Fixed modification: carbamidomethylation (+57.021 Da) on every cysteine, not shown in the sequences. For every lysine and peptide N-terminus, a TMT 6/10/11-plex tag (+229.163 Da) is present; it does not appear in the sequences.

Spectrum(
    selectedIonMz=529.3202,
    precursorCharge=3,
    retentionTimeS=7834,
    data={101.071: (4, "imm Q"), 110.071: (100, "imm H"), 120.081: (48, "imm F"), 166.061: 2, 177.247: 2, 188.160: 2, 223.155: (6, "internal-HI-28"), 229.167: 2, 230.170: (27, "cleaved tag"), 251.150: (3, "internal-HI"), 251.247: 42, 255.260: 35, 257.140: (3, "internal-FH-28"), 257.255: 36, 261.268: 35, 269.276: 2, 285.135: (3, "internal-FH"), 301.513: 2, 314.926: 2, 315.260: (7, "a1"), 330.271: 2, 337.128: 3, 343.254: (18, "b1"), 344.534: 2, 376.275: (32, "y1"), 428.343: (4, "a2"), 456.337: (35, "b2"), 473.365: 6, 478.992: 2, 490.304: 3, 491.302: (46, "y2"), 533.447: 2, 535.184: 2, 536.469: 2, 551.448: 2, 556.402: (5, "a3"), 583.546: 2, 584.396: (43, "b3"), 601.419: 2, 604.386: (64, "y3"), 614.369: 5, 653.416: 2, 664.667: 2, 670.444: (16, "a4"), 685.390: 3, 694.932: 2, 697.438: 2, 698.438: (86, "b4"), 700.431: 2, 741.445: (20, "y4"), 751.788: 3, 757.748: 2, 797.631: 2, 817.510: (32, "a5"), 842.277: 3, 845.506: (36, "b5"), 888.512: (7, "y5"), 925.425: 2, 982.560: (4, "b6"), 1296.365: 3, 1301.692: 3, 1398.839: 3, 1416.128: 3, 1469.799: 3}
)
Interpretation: LLQNFHIDK, 99%
Chemical formula: C68[13C]8H122N16[15N]2O18
Error: -0.4 ppm
Intensity explained: 73%
Bond coverage: 8 of 8

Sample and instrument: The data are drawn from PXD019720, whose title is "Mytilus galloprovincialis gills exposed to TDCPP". The sample is from Mytilus galloprovincialis. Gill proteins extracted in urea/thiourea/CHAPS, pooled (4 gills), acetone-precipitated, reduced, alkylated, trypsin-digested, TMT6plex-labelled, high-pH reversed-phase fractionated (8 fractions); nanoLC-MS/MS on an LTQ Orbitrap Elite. Sample conditions: run type: fraction series; material: gills; mixed conditions: control, solvent control (acetone) and TDCPP 10 µg/L at 7 and 28 days; extract: high pH reversed-phase peptide fraction; fraction: fraction 7. The peptides result from digestion with trypsin. The instrument was LTQ Orbitrap Elite.